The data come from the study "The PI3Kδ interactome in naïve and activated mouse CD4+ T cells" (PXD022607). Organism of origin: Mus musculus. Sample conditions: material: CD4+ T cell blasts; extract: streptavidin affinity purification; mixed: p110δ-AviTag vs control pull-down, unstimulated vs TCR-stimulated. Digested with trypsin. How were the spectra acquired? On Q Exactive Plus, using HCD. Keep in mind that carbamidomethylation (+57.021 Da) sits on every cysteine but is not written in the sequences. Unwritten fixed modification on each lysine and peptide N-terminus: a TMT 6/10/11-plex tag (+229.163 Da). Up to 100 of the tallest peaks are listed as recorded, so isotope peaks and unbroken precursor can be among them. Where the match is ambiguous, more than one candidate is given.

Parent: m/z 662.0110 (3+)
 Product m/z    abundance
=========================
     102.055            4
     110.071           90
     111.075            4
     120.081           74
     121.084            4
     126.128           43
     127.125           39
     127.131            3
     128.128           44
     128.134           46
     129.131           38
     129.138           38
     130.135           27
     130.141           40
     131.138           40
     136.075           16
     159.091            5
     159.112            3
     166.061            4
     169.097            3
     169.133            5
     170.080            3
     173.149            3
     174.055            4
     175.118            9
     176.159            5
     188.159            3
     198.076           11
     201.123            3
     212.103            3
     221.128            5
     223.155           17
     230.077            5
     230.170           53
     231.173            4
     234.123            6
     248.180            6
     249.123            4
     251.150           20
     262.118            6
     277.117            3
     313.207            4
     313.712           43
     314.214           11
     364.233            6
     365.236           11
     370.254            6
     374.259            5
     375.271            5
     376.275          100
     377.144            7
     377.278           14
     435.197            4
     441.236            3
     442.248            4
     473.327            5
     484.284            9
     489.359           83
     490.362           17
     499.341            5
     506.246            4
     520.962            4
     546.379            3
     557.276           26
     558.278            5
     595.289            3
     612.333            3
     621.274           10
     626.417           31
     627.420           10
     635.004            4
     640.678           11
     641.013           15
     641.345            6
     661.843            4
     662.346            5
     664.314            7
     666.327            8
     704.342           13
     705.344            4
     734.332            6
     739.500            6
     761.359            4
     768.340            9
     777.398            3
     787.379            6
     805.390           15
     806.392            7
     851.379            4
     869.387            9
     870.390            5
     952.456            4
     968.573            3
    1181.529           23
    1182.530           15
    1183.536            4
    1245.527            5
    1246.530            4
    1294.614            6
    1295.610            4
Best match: M[+15.9949]EDFTFNDLHIK 0.99
PTMs: oxidation on M1
Calculated mass: 1983.0177 Da
Matched intensity: 86%
Bond coverage: 9 of 11
Protein's organism: Mus musculus
Residues whose order the peaks leave open: M1-E2, N7-D8
Assignments:
102.055  imm(E)
110.071  imm(H)
111.075  imm(H) iso1
120.081  imm(F)
121.084  imm(F) iso1
126.128  reporter
127.125  reporter
127.131  reporter
128.128  reporter
128.134  reporter
129.131  reporter
129.138  reporter
130.135  reporter
130.141  reporter
131.138  reporter
221.128  internal FT-CO
223.155  internal LH-CO
230.077  internal ND
230.170  intact tag
231.173  intact tag iso1
234.123  internal FN-CO
249.123  internal FT
251.150  internal LH
262.118  internal FN
313.712  y3 2+
314.214  y3 2+ iso1
364.233  internal LHI
370.254  y4 2+
376.275  y1
377.144  internal FND
377.278  y1 iso1
442.248  b2-CH4SO
489.359  y2
490.362  y2 iso1
506.246  b2
557.276  b3-CH4SO
558.278  b3-CH4SO iso1
621.274  b3
626.417  y3
627.420  y3 iso1
640.678  precursor-CH4SO 3+
641.013  precursor-CH4SO 3+ iso1
641.345  precursor-CH4SO 3+ iso2
704.342  b4-CH4SO
705.344  b4-CH4SO iso1
739.500  y4
768.340  b4
805.390  b5-CH4SO
806.392  b5-CH4SO iso1
851.379  b5-H2O
869.387  b5
870.390  b5 iso1
952.456  b6-CH4SO
968.573  y6
1181.529  b8-CH4SO
1182.530  b8-CH4SO iso1
1183.536  b8-CH4SO iso2
1245.527  b8
1246.530  b8 iso1
1294.614  b9-CH4SO
1295.610  b9-CH4SO iso1